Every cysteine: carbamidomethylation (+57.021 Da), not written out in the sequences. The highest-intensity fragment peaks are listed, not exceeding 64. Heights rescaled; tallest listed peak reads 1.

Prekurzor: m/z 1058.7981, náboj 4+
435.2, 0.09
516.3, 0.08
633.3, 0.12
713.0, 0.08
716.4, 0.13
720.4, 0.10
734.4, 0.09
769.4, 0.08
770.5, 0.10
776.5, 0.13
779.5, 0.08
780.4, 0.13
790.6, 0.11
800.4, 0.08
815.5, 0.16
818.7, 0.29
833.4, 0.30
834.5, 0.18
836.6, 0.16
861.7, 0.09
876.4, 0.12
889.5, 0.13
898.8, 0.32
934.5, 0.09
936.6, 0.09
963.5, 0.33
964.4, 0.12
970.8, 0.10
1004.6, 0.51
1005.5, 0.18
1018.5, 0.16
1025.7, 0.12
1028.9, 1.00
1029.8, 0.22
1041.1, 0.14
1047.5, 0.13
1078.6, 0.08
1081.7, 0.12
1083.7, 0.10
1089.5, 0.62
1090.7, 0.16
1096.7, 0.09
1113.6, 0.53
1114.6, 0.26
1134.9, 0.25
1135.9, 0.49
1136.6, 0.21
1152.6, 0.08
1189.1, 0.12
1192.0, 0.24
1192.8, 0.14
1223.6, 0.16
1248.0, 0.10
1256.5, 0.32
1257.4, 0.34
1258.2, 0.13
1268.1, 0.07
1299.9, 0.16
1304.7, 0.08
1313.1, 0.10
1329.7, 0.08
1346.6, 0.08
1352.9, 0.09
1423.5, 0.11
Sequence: VFGN(+0.98)DVTVTFAAEAGQLELNVMEPALAQSLFESIHLLTR
Posterior probability: 80%
Next best: none of these (prob. 20%)
Explained peaks: 516.3 b5-H2O | 633.3 b6 | 716.4 b7-H2O | 734.4 b7 | 815.5 b8-H2O | 833.4 b8 | 834.5 b8 isotope | 898.8 y16 2+ | 934.5 b9 | 1028.9 y18 2+ | 1081.7 b10 | 1089.5 b21 2+ | 1152.6 b11 | 1192.0 y21 2+ | 1223.6 b12 | 1256.5 y22 2+ | 1313.1 y23 2+ | 1423.5 b14

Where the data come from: The sample is from Cutibacterium granulosum DSM 20700. Proteins were digested with trypsin. Peptides were fragmented with CID and the spectra were recorded on Orbitrap Fusion Lumos. Fragment masses are of low resolution, good to about 0.5 m/z.